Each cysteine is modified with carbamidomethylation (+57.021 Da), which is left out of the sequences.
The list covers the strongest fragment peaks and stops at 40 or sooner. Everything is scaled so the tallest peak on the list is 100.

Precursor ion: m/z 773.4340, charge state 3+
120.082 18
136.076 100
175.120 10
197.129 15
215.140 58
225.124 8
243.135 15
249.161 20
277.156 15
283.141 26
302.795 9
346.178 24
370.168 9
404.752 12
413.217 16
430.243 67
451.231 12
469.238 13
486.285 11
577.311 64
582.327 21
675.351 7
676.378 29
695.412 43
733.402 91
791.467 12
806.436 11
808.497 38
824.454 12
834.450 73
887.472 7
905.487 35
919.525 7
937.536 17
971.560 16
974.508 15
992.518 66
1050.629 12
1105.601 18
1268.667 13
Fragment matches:
- 175.120: y1
- 430.243: y4
- 577.311: y5
- 676.378: y6
- 733.402: y7
- 834.450: y8
- 905.487: y9
- 992.518: y10
- 1105.601: y11
- 1268.667: y12
- 243.135: b2
- 824.454: b8
- 937.536: b9
- 1050.629: b10
- 413.217: y4-NH3
- 887.472: y9-H2O
- 974.508: y10-H2O
- 225.124: b2-H2O
- 806.436: b8-H2O
- 919.525: b9-H2O
- 215.140: a2
- 249.161: IY-CO internal
- 277.156: IY internal
- 283.141: PAN internal
- 346.178: FPT internal
- 582.327: PANSVL internal
- 120.082: immonium F
- 136.076: immonium Y
Ranked matches:
1) ELPANSVLLIYLSATGVFPTGR	almost certain, 99%
Modifications: none
Calculated mass: 2317.2682 Da
Mass error: +5.2 ppm
Intensity explained: 81%
Bonds covered: 13 of 21
Observed mass: 2317.280 Da
Order taken from the database: E1-L2, P3-L8, P19-G21

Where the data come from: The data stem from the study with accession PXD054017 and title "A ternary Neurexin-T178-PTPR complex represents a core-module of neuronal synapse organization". Organisms in this study: Mus musculus and Rattus norvegicus. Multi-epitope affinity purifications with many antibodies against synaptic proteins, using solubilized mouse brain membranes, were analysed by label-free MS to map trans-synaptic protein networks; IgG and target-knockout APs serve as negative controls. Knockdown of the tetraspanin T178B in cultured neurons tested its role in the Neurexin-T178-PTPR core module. Proteolysis was carried out with trypsin. Fragmentation technique: HCD.